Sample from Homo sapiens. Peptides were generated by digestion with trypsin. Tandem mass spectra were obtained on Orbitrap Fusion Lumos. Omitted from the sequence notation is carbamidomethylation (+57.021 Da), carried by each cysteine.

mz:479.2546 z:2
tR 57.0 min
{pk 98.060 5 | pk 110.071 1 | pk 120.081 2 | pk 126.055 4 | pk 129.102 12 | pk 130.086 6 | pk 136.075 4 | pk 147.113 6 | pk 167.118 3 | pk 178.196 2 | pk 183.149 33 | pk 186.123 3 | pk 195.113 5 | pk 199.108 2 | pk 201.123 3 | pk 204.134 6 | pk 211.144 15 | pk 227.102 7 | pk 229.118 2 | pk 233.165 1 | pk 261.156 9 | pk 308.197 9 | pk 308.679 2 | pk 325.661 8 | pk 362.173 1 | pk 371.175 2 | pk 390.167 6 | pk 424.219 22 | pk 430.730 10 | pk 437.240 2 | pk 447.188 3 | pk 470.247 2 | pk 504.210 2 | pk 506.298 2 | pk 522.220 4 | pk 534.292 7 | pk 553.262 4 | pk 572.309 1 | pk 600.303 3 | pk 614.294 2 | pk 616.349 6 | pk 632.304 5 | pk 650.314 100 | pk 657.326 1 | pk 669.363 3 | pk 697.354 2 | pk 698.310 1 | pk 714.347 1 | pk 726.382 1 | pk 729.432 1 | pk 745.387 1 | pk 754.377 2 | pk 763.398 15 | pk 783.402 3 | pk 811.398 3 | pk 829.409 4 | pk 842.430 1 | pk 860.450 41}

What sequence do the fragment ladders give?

From precursor m/z 479.2546 and charge 2+, the neutral mass comes to 956.495 Da.

y fragments, read from the C-terminus, starting with one water and one proton (19.018):
y1 147.113: +128.095 = K
y2 204.134: +57.021 = G
y3 261.156: +57.022 = G
y4 424.219: +163.063 = Y
y5 553.262: +129.043 = E
y6 650.314: +97.052 = P
y7 763.398: +113.084 = L/I
y8 860.450: +97.052 = P
Whole peptide (MH+) minus the last y ion: 97.05 = P

Stepping through the b ions from the N-terminus, beginning from a proton (1.007):
b2 195.113: +194.106 = possibly P + P
b3 308.197: +113.084 = L/I
b5 534.292: +226.095 = tentatively E + P, order unknown
b6 697.354: +163.062 = Y
b7 754.377: +57.023 = G
b8 811.398: +57.021 = G
The whole peptide (MH+ - H2O) lies 128.09 above the last b ion, matching K

The assignment is PPLPEYGGK, and calculation gives its mass as 956.497 Da. Note that the steps do not separate L from I.

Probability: 99%
Identified fragments: {"y(6)": 650.314, "y(8)": 860.450, "internal-PL-28": 183.149, "y(4)": 424.219, "internal-PL": 211.144, "y(7)": 763.398, "y(1)-18": 129.102, "y(8)^2": 430.730, "y(3)": 261.156, "b(3)": 308.197, "y(6)^2": 325.661, "internal-PE": 227.102, "b(5)": 534.292, "y(2)": 204.134, "y(1)": 147.113, "internal-PEY": 390.167, "y(1)-17": 130.086, "b(2)": 195.113, "y(6)-18": 632.304, "immonium Y": 136.075, "y(5)": 553.262, "b(8)": 811.398, "y(2)-18": 186.123, "a(2)": 167.118, "internal-PEYG": 447.188, "internal-PLPEY": 600.303, "a(8)": 783.402, "a(6)": 669.363, "p-18^2": 470.247, "internal-PLPE": 437.240, "b(6)": 697.354, "b(7)": 754.377, "internal-PEYGG": 504.210, "a(5)": 506.298, "internal-PE-28": 199.108, "y(7)-18": 745.387, "a(7)": 726.382, "internal-PLPEYG": 657.326}